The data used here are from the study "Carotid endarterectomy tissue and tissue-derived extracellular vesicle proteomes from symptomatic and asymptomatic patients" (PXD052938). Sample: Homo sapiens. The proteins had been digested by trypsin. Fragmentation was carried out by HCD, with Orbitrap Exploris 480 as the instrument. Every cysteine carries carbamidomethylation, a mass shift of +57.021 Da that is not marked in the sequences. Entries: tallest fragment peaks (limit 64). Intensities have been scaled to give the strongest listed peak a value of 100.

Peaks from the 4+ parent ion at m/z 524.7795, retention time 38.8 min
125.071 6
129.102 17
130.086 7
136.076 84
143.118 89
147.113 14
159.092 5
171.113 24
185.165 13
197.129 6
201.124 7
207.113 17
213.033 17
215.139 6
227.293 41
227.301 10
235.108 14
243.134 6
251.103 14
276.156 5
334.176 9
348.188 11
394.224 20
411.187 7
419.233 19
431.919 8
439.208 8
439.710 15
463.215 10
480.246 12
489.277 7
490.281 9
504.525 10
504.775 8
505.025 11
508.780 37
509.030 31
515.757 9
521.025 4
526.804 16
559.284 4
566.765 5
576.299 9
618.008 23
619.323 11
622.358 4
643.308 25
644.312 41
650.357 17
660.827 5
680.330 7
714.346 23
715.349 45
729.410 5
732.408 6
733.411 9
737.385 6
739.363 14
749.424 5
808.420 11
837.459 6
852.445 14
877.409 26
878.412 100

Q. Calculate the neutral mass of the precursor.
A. The expression (m/z − 1.00728) × 4 evaluates to 2095.089 Da.

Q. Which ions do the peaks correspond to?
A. [(147.113, "y1 +K"), (348.188, "y3 +SN"), (463.215, "y4 +D"), (576.299, "y5 +L"), (739.363, "y6 +Y"), (852.445, "y7 +L"), (559.284, "y9++ +HQ"), (618.008, "y16+++"), (650.357, "y17+++ +P"), (129.102, "y1-H2O"), (130.086, "y1-NH3"), (508.780, "prec-CH4SO++++"), (136.076, "imm. Y"), (509.030, "prec-CH4SO++++ isotope")]

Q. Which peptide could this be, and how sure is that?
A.
- M[Oxidation]PPRVPTAIHQLYLDSNK, probability 99%

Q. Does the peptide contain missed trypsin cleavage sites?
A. Uncut after R4; total 1.

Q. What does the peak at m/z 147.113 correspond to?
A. The ion observed at m/z 147.113 is y1. It represents the last residue (K), charge 1+.

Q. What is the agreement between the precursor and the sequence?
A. The computed m/z is 524.7794; the error is therefore +0.2 ppm.

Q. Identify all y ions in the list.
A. y1, y3, y4, y5, y6, y7, y9, y16 and y17.